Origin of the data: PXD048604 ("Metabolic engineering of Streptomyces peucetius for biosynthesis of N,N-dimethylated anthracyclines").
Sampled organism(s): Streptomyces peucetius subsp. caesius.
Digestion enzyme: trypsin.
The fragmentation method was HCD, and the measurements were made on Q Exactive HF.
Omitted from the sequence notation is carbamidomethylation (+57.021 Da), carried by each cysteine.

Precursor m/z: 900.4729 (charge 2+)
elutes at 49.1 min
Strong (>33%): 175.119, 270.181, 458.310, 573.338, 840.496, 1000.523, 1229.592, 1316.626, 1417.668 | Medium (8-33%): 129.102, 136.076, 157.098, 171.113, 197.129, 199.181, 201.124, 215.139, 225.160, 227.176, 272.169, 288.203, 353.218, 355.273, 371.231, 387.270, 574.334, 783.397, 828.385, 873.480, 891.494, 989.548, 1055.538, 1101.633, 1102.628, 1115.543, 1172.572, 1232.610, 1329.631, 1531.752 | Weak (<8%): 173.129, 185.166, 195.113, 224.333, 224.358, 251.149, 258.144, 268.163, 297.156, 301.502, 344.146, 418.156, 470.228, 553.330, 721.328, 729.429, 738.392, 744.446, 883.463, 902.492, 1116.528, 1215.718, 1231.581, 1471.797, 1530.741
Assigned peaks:
458.310 → y4
270.181 → b3
840.496 → y8
1316.626 → y13
175.119 → y1
1417.668 → y14
1229.592 → y12
573.338 → y5
1000.523 → y9
129.102 → internal GV-CO
171.113 → b2
1172.572 → y11
197.129 → internal LT-H2O
288.203 → y2
371.231 → internal GVLT
387.270 → y3
215.139 → internal LT
1115.543 → y10
157.098 → internal GV
1531.752 → y15 iso1
1530.741 → y15
553.330 → b6-H2O
268.163 → internal PGL
Candidates, best first:
- IGVLTSGGDCPGLN(+0.98)AVIR	very strong
Modifications: deamidation on N14
Monoisotopic mass: 1798.9247 Da
Cleavages seen: 14 of 17
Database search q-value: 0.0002
From protein: ATP-dependent 6-phosphofructokinase (pfkA, A0ABY6I228)
Position in protein: 3-20
Neutral mass: 1798.931 Da